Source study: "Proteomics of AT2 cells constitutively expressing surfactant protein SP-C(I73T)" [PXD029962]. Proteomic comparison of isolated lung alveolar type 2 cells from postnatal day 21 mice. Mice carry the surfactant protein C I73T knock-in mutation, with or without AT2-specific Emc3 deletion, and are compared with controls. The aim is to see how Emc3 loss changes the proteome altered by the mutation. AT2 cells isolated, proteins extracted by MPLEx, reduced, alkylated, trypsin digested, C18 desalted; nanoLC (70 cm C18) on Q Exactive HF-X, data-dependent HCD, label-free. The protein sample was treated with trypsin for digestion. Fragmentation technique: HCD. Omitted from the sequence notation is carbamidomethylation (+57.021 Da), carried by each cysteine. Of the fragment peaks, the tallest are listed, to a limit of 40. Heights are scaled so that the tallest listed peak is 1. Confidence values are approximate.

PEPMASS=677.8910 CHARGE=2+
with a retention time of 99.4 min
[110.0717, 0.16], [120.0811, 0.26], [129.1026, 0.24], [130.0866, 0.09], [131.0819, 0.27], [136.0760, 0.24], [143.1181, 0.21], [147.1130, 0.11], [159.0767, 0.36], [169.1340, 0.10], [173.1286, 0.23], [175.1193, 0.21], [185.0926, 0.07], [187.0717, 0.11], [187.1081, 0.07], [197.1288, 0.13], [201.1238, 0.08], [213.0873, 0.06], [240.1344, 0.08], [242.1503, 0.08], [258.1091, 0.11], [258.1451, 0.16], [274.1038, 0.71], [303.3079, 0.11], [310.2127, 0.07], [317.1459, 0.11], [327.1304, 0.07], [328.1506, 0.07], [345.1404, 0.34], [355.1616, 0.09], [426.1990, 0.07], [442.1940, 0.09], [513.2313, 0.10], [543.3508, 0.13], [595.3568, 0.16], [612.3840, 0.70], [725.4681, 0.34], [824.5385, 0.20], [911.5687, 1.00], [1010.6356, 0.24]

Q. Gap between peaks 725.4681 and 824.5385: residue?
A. The gap comes to 99.0704. The residue that fits is valine (V), residue mass 99.0684.

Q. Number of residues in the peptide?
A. The peptide has 13 residues.

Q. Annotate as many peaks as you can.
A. 175.1193 [y1 +R], 612.3840 [y5], 725.4681 [y6 +I], 824.5385 [y7 +V], 911.5687 [y8 +S], 1010.6356 [y9 +V], 159.0767 [b2 +SA], 274.1038 [b3 +D], 345.1404 [b4 +A], 595.3568 [y5-17], 327.1304 [b4-18], 426.1990 [b5-18], 513.2313 [b6-18], 131.0819 [a2], 317.1459 [a4], 169.1340 [int PV-28], 187.0717 [int AD], 187.1081 [int VS], 197.1288 [int PV], 240.1344 [int AVS-18], 242.1503 [int LQ], 258.1091 [int ADA], 258.1451 [int AVS], 310.2127 [int VIP]

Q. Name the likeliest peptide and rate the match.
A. SADAVSVIPVLQR
Certainty: 99%

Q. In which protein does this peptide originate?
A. ADP-sugar pyrophosphatase (Nudt5, Q9JKX6), residues 57 to 69.

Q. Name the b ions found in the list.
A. b2, b3 and b4.

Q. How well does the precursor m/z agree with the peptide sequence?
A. The m/z calculates to 677.8881, so the error is +4.3 ppm.